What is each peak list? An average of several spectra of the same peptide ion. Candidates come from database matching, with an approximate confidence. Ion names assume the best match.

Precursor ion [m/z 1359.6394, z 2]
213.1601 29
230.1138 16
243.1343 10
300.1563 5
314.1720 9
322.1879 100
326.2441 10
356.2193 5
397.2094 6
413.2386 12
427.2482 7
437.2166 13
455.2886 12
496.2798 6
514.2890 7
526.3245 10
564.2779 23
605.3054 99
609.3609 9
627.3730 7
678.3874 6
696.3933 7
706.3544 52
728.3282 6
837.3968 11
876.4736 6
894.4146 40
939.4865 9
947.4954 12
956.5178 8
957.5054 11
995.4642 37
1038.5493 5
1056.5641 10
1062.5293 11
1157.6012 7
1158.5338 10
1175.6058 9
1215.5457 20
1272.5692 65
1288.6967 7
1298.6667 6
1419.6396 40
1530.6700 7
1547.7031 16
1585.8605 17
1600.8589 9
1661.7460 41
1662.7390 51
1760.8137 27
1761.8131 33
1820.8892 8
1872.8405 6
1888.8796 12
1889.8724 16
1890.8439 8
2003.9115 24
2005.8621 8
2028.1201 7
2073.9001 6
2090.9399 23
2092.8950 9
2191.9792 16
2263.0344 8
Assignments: y2+ +FR at 322.1879, y3+ +D at 437.2166, y5+ +PA at 605.3054, y6+ +T at 706.3544, y7+ +M at 837.3968, y8+ +G at 894.4146, y9+ +T at 995.4642, y10+ +Y at 1158.5338, y11+ +G at 1215.5457, y12+ +G at 1272.5692, y13+ +F at 1419.6396, y14+ +Q at 1547.7031, y15+ +N(deam) at 1662.7390, y16+ +V at 1761.8131, y17+ +Q at 1889.8724, b2+ +VL at 213.1601, b3+ +I at 326.2441, b4+ +E at 455.2886, b5+ +A at 526.3245, b6+ +T at 627.3730, b10+ at 1056.5641, y14-NH3+ at 1530.6700, y17-NH3+ at 1872.8405, y19-H2O+ at 2073.9001, b6-H2O+ at 609.3609, b7-H2O+ at 696.3933, b9-H2O+ at 939.4865, b10-H2O+ at 1038.5493, int. IE at 243.1343, int. IEA at 314.1720, int. LIE at 356.2193
Assignment: VLIEATSN(deam)QVN(deam)QFGGYTGMTPADFR
Assignment confidence: 99%
Modifications: deamidation on N8 and deamidation on N11
Formula: C119H180N30O41S
Calculated monoisotopic mass: 2717.2643 Da
Explained intensity: 66%
Bonds covered: 20 of 24
Source protein: D-tagatose-1,6-bisphosphate aldolase subunit GatZ (gatZ, P0C8J8)
Protein positions: 41-65

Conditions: The sample is from Escherichia coli. Fragmentation technique: HCD.